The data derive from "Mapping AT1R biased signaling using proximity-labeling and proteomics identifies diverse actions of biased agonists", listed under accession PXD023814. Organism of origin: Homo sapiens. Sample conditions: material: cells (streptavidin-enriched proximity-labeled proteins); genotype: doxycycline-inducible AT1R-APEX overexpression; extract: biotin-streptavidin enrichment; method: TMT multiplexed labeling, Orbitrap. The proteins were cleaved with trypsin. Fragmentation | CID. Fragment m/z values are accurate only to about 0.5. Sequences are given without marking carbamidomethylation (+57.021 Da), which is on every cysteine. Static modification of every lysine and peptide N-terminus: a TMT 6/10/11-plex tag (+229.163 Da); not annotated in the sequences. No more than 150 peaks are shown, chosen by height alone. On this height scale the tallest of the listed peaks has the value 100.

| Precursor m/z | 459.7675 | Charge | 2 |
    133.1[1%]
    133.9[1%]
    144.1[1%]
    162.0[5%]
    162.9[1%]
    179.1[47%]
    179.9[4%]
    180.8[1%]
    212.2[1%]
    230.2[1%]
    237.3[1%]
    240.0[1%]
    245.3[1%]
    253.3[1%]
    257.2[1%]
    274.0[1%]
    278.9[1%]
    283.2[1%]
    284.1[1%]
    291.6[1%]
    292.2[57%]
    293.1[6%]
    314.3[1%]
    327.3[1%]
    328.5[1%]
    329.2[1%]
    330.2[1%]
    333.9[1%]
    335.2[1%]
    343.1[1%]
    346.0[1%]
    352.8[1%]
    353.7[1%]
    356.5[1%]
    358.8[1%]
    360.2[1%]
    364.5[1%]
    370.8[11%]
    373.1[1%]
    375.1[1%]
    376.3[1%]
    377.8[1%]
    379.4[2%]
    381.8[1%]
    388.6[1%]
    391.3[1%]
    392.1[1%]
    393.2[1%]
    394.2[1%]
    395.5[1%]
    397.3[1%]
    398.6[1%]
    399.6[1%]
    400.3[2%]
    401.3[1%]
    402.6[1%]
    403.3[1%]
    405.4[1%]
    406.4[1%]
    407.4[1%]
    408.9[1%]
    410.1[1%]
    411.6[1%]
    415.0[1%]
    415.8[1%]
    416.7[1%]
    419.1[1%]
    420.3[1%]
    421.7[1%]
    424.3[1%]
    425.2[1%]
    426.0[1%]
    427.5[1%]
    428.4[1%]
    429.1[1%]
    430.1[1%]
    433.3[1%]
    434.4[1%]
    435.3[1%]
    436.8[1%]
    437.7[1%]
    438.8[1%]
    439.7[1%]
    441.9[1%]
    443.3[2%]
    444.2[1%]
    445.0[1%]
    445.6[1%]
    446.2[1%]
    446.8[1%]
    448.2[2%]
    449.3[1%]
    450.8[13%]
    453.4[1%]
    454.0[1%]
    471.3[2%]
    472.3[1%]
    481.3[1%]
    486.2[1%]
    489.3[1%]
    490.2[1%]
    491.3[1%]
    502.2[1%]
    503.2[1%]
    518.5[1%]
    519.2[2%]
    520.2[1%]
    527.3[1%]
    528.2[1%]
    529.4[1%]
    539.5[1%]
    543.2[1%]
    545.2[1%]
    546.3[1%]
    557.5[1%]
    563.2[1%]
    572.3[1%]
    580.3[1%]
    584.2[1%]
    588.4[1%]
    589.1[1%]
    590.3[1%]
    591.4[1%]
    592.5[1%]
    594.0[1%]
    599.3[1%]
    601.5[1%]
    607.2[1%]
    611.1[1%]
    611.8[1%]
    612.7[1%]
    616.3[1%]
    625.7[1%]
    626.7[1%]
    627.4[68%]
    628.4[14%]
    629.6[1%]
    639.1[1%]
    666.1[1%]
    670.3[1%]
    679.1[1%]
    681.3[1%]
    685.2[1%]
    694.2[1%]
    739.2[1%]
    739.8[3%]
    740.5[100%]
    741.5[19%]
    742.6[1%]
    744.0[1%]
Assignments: 740.5 [b6]; 627.4 [b5]; 292.2 [y2]; 179.1 [y1]; 741.5 [b6 13C]; 628.4 [b5 13C]; 450.8 [prec-H2O(2+)]; 162.0 [y1-NH3]; 400.3 [b2]; 448.2 [y4]; 471.3 [b3]; 449.3 [y4 13C]; 472.3 [b3 13C]; 401.3 [b2 13C]
First choice: VAAGVLC, 99%
Modifications: only the fixed ones
Molecular formula: C37[13C]4H72N9[15N]O11S
Monoisotopic mass: 917.5207 Da
Error: -0.3 ppm
Explained intensity: 83%
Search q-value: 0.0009
Termini: one end was not made by the enzyme
Order not fixed by the main ion series: V1-A2, G4-V5